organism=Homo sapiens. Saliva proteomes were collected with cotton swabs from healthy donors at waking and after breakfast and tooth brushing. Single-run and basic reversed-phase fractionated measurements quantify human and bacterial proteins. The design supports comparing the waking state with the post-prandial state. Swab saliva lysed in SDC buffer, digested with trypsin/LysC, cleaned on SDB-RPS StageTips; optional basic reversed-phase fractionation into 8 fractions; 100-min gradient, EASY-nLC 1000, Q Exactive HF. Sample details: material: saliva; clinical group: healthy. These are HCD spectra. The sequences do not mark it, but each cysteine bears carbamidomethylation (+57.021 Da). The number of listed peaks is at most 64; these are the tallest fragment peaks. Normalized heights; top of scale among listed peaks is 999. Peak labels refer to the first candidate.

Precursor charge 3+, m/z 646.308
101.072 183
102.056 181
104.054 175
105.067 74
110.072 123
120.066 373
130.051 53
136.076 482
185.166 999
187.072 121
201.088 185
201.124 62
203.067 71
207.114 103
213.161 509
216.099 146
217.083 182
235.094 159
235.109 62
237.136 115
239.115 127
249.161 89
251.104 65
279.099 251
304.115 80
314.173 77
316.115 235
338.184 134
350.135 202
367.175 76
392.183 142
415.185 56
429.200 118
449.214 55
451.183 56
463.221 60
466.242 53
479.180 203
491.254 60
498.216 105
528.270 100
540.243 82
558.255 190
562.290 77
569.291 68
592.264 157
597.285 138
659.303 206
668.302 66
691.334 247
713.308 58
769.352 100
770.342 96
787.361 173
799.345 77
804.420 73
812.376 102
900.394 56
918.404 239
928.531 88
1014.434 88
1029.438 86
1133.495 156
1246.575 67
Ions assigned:
- 120.066: y1
- 235.094: y2
- 558.255: y5
- 659.303: y6
- 787.361: y7
- 918.404: y8
- 1133.495: y10
- 1246.575: y11
- 213.161: b2
- 491.254: b4
- 562.290: b5
- 691.334: b6
- 804.420: b7
- 102.056: y1-H2O
- 217.083: y2-H2O
- 304.115: y3-H2O
- 540.243: y5-H2O
- 769.352: y7-H2O
- 770.342: y7-NH3
- 900.394: y8-H2O
- 1029.438: y9-NH3
- 185.166: a2
- 187.072: int(DA)
- 201.088: int(AE)
- 201.124: int(LS)
- 203.067: int(SD)
- 216.099: int(SQ)
- 237.136: int(HV)
- 239.115: int(TH)
- 251.104: int(YD-CO)
- 279.099: int(YD)
- 314.173: int(AEL)
- 316.115: int(DAE)
- 338.184: int(THV)
- 350.135: int(YDA)
- 367.175: int(QTH)
- 392.183: int(LYD)
- 429.200: int(DAEL)
- 463.221: int(LYDA)
- 466.242: int(QTHV)
- 479.180: int(YDAE)
- 498.216: int(MQTH)
- 101.072: Q immonium
- 104.054: M immonium
- 110.072: H immonium
- 136.076: Y immonium
Match: VLYDAELSQMQTHVSDT, probability 0.99
Modifications: none
Formula: C82H129N21O31S
Calculated mass: 1935.8884 Da
Cleavages seen: 11 of 16
From protein: Keratin, type II cytoskeletal 4 (KRT4, P19013)
Location: 274-290
Species: Homo sapiens
Precursor neutral mass: 1935.902 Da
Order taken from the database: V1-L2, Y3-D4, S8-Q9, H13-S15